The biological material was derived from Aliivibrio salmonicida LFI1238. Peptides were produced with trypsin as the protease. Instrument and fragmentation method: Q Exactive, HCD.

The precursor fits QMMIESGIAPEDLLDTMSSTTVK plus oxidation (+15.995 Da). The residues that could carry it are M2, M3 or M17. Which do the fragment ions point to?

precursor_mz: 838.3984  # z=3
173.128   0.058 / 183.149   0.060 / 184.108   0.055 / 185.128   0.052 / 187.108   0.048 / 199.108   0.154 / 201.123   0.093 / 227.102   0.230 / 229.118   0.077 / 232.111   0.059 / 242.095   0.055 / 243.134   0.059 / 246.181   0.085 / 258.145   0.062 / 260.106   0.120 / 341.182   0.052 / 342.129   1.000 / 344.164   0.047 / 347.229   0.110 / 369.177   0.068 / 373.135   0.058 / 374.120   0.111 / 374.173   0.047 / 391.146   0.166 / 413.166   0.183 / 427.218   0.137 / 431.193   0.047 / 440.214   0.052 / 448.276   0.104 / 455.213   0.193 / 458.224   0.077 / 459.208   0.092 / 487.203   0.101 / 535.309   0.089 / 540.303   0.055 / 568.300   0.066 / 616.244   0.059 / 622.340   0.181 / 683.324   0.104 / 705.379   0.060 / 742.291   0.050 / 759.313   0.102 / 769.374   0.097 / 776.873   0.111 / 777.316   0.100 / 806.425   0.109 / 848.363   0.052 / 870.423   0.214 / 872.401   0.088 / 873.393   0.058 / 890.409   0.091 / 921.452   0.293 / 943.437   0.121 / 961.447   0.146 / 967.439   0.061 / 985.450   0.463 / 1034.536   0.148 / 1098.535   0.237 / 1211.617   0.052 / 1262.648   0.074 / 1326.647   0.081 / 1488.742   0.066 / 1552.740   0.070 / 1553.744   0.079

The peptide is QMMIESGIAPEDLLDTM[Oxidation]SSTTVK; the site is M17. What is seen for y8 at 870.423, y9 at 985.450 and y10 at 1098.535 fits M17 and does not fit M3. There is a fit between y8 at 870.423, y9 at 985.450 and y10 at 1098.535 and M17, and none between y8 at 870.423, y9 at 985.450 and y10 at 1098.535 and M2.

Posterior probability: 0.99
Assignments:
246.18,y2
347.23,y3
448.28,y4
535.31,y5
622.34,y6
769.37,y7
870.42,y8
985.45,y9
1098.54,y10
1211.62,y11
1326.65,y12
1552.74,y14
776.87,y14++
260.11,b2
391.15,b3
890.41,b8
961.45,b9
705.38,y7-CH4SO
806.43,y8-CH4SO
921.45,y9-CH4SO
967.44,y9-H2O
1034.54,y10-CH4SO
1262.65,y12-CH4SO
1488.74,y14-CH4SO
242.10,b2-H2O
373.14,b3-H2O
374.12,b3-NH3
487.20,b4-NH3
616.24,b5-NH3
759.31,b7-H2O
872.40,b8-H2O
943.44,b9-H2O
232.11,a2
173.13,int. TV-CO
185.13,int. IA
199.11,int. PE-CO
201.12,int. TV
227.10,int. PE
229.12,int. DL
243.13,int. IE
258.15,int. SGI
342.13,int. PED
374.17,int. MIE
413.17,int. APED
455.21,int. PEDL
568.30,int. PEDLL
683.32,int. PEDLLD
1553.74,y14 isotope